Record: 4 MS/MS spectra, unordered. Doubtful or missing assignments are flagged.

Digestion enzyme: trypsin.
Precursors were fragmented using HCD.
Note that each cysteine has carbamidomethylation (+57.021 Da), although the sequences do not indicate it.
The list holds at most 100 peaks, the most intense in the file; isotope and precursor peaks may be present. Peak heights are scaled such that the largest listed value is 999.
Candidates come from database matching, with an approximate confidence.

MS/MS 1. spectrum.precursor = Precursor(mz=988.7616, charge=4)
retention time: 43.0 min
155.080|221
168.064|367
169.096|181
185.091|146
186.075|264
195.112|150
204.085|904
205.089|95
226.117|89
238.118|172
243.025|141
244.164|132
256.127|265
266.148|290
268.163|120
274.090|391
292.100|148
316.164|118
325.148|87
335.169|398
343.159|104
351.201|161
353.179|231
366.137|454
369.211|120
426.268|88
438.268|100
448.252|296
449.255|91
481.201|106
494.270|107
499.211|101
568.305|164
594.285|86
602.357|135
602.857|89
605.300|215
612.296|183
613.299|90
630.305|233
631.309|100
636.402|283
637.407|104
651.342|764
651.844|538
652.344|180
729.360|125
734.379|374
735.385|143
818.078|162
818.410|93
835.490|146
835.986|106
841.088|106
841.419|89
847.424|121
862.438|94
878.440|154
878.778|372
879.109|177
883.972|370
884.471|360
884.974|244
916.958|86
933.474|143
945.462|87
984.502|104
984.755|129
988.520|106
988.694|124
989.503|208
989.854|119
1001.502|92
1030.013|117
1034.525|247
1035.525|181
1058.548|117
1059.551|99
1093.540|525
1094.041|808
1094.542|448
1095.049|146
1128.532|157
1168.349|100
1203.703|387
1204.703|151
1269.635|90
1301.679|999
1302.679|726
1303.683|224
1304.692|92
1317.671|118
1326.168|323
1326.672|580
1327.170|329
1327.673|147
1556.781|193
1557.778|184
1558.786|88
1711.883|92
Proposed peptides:
1) SPASSSLPAFLPTTHSPPGPQQPPASLPGLTAQPLLS[Phospho]PK [very high, 99%]
Peak identities: 155.080 internal-PG, 169.096 internal-PA, 185.091 b2, 195.112 internal-PP, 226.117 internal-PQ, 238.118 b3-H2O, 244.164 y2, 256.127 b3, 266.148 internal-PPA, 268.163 internal-LPG, 316.164 internal-PAF, 325.148 b4-H2O, 343.159 b4, 353.179 internal-PPAS, 369.211 internal-SLPA, 426.268 y4-H3PO4, 499.211 b6-H2O, 568.305 internal-PGLTAQ, 602.357 y12-H3PO4 2+, 602.857 y12-H3PO4 2+ iso1, 605.300 internal-PPGPQQ, 612.296 b7-H2O, 613.299 b7-H2O iso1, 630.305 b7, 631.309 b7 iso1, 636.402 y6-H3PO4, 637.407 y6-H3PO4 iso1, 651.342 y12 2+, 651.844 y12 2+ iso1, 652.344 y12 2+ iso2, 734.379 y6, 735.385 y6 iso1, 862.438 y7, 883.972 y17 2+, 884.471 y17 2+ iso1, 884.974 y17 2+ iso2, 916.958 b19 2+, 933.474 y8, 945.462 b10, 984.502 precursor-NH3 4+, 984.755 precursor-NH3 4+ iso1, 1034.525 y9, 1035.525 y9 iso1, 1058.548 b11, 1059.551 b11 iso1, 1093.540 b22 2+, 1094.041 b22 2+ iso1, 1094.542 b22 2+ iso2, 1095.049 b22 2+ iso3, 1203.703 y12-H3PO4, 1204.703 y12-H3PO4 iso1, 1269.635 b26 2+, 1301.679 y12, 1302.679 y12 iso1, 1303.683 y12 iso2, 1304.692 y12 iso3, 1326.168 b27 2+, 1326.672 b27 2+ iso1, 1327.170 b27 2+ iso2, 1327.673 b27 2+ iso3

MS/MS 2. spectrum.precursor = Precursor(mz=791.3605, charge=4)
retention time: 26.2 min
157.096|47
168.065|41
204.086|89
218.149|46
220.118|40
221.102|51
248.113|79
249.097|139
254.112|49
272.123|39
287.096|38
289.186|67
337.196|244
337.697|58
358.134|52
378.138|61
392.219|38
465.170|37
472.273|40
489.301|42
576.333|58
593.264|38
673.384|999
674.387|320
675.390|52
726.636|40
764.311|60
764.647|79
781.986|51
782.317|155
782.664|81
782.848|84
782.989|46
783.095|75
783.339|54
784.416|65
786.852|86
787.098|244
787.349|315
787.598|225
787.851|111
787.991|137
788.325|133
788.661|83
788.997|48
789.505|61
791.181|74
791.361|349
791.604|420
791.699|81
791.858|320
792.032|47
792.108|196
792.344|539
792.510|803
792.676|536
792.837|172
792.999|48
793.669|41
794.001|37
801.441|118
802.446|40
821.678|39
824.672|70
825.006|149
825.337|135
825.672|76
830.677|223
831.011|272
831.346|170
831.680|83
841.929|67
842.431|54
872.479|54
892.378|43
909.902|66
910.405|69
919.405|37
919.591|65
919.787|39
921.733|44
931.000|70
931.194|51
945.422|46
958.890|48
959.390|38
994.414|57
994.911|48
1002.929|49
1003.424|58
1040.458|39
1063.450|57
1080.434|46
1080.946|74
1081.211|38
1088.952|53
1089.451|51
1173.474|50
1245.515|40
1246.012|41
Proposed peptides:
1) QHESKPDEWRLS[Phospho]SSADAN[Deamidated]GNAQPSSLAAK [moderate, 75%]
Peak identities: 218.149 y2, 248.113 b2-H2O, 249.097 b2-NH3, 254.112 internal-PSS-H2O, 272.123 internal-PSS, 287.096 internal-N[Deamidated]GN, 289.186 y3, 337.196 y7 2+, 337.697 y7 2+ iso1, 358.134 internal-AN[Deamidated]GN, 378.138 b3-NH3, 392.219 y8-H2O 2+, 465.170 b4-NH3, 472.273 y5-NH3, 489.301 y5, 576.333 y6, 593.264 b5-NH3, 673.384 y7, 674.387 y7 iso1, 675.390 y7 iso2, 764.311 b20 3+, 764.647 b20 3+ iso1, 784.416 y8-NH3, 786.852 precursor-H2O 4+, 787.098 precursor-NH3 4+, 787.349 b12 2+, 787.851 b12 2+ iso1, 787.991 b21 3+, 788.325 b21 3+ iso1, 788.661 b21 3+ iso2, 788.997 b21 3+ iso3, 801.441 y8, 802.446 y8 iso1, 830.677 b22 3+, 831.011 b22 3+ iso1, 831.346 b22 3+ iso2, 831.680 b22 3+ iso3, 872.479 y9, 958.890 b16-NH3 2+, 959.390 b16-NH3 2+ iso1, 994.414 b17-NH3 2+, 994.911 b17-NH3 2+ iso1, 1002.929 b17 2+, 1003.424 b17 2+ iso1, 1080.434 b19-NH3 2+, 1088.952 b19 2+, 1089.451 b19 2+ iso1, 1245.515 b22 2+, 1246.012 b22 2+ iso1

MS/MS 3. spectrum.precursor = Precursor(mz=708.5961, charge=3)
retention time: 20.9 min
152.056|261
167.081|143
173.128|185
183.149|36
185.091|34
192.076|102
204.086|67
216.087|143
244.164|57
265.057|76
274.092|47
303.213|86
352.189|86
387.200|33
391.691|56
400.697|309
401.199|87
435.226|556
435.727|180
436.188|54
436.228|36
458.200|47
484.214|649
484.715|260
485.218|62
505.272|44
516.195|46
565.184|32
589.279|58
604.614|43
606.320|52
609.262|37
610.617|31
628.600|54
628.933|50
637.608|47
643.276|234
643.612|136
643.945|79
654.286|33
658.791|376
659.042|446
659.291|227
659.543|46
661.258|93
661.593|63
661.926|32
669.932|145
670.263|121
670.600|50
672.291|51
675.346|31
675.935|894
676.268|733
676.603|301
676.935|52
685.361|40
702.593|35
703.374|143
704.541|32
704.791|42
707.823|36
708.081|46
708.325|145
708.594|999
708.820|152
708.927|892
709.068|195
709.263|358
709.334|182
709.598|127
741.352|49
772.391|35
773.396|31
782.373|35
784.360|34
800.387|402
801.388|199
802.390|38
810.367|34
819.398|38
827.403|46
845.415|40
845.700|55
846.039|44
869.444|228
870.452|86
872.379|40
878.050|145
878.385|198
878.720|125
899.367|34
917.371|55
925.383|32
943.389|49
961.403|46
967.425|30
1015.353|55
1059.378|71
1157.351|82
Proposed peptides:
1) T[Phospho]S[Phospho]SKESS[Phospho]PIPS[Phospho]PTSDRK [very low, 25%]
2) T[Phospho]SS[Phospho]KESS[Phospho]PIPS[Phospho]PTSDRK [very low, 20%]
3) TS[Phospho]S[Phospho]KESS[Phospho]PIPS[Phospho]PTSDRK [very low, 10%]
4) T[Phospho]S[Phospho]SKES[Phospho]SPIPS[Phospho]PTSDRK [very low, 10%]
Too few site-determining ions to place the modification firmly.
Peak identities (top candidate): 303.213 y2, 352.189 y6 2+, 435.226 y8-H3PO4 2+, 435.727 y8-H3PO4 2+ iso1, 436.228 y8-H3PO4 2+ iso2, 484.214 y8 2+, 484.715 y8 2+ iso1, 485.218 y8 2+ iso2, 505.272 y4, 589.279 y10 2+, 606.320 y5, 675.935 precursor-H3PO4 3+, 676.268 precursor-H3PO4 3+ iso1, 676.603 precursor-H3PO4 3+ iso2, 676.935 precursor-H3PO4 3+ iso3, 685.361 y6-H2O, 702.593 precursor-H2O 3+, 703.374 y6, 708.594 precursor 3+, 708.927 precursor 3+ iso1, 709.263 precursor 3+ iso2, 709.598 precursor 3+ iso3, 772.391 y7-H3PO4, 773.396 y7-H3PO4 iso1, 869.444 y8-H3PO4, 870.452 y8-H3PO4 iso1, 967.425 y8, 1059.378 b9-H3PO4, 1157.351 b9

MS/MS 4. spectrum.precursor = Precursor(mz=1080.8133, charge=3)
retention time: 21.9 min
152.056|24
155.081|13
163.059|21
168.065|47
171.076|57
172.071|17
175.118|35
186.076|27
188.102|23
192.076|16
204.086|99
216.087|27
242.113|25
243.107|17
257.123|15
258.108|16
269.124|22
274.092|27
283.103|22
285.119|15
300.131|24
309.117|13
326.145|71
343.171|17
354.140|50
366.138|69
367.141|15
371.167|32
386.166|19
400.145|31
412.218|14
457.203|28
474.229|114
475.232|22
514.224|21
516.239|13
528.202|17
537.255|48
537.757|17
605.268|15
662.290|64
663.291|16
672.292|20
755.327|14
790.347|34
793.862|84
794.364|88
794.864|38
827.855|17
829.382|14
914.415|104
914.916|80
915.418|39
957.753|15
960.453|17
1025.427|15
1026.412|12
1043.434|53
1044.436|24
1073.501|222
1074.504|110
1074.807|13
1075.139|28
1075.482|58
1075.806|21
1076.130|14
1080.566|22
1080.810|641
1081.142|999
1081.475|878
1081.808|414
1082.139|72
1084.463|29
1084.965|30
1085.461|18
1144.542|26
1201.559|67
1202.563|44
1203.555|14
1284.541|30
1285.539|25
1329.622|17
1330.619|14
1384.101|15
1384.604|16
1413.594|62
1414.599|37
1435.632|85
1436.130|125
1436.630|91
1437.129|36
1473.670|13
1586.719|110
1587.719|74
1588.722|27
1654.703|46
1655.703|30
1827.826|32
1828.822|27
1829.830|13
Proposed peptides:
1) GANGAPGNDGAKGDAGAPGAPGS[Phospho]QGAPGLQGMP[Oxidation]GER [high, 90%]
Peak identities: 175.118 y1, 243.107 b3, 257.123 internal-QGA, 269.124 internal-PGN, 283.103 b4-NH3, 300.131 b4, 343.171 y3-H2O, 354.140 b5-NH3, 371.167 b5, 457.203 y4-NH3, 474.229 y4, 475.232 y4 iso1, 605.268 y5, 662.290 y6, 663.291 y6 iso1, 790.347 y7, 960.453 y9, 1074.807 precursor-H2O 3+, 1075.139 precursor-NH3 3+, 1075.482 precursor-NH3 3+ iso1, 1080.810 precursor 3+, 1081.142 precursor 3+ iso1, 1081.475 precursor 3+ iso2, 1081.808 precursor 3+ iso3, 1384.101 b32 2+, 1384.604 b32 2+ iso1, 1435.632 y31 2+, 1436.130 y31 2+ iso1, 1436.630 y31 2+ iso2, 1437.129 y31 2+ iso3